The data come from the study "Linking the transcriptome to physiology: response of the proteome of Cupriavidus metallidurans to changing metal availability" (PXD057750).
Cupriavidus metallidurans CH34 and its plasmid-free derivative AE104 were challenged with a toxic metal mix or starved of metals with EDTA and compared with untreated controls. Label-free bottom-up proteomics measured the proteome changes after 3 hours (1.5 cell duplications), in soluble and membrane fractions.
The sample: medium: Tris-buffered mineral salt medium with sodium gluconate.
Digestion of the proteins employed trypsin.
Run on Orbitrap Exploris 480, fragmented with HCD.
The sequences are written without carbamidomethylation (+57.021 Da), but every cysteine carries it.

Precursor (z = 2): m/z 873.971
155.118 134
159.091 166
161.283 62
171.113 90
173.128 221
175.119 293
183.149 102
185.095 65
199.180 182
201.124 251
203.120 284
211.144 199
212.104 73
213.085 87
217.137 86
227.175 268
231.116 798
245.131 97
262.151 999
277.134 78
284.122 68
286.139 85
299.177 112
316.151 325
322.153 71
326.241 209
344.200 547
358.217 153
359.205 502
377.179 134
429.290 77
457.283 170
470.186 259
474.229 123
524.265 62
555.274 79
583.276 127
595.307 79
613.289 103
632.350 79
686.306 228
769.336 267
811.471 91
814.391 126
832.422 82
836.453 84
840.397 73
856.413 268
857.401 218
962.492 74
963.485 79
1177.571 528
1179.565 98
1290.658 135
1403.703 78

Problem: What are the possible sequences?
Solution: VMILLPDEQIADVYK
Confidence: confident

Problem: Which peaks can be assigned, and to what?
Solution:
203.12  a_2
231.12  b_2
286.14  int ADV
344.20  b_3
358.22  int MIL
429.29  a_4
457.28  b_4
470.19  int PDEQ
524.27  y_4
595.31  y_5
836.45  y_7
1177.57  y_10
1290.66  y_11

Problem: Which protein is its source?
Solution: Ketol-acid reductoisomerase (NADP(+)) (ilvC, Q1LPX7), residues 76 to 90.

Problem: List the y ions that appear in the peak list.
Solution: y4, y5, y7, y10 and y11.

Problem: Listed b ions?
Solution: b2, b3 and b4.

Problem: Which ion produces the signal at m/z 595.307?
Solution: Identity of m/z 595.307: y_5 - the last 5 residues (ADVYK), charge 1+.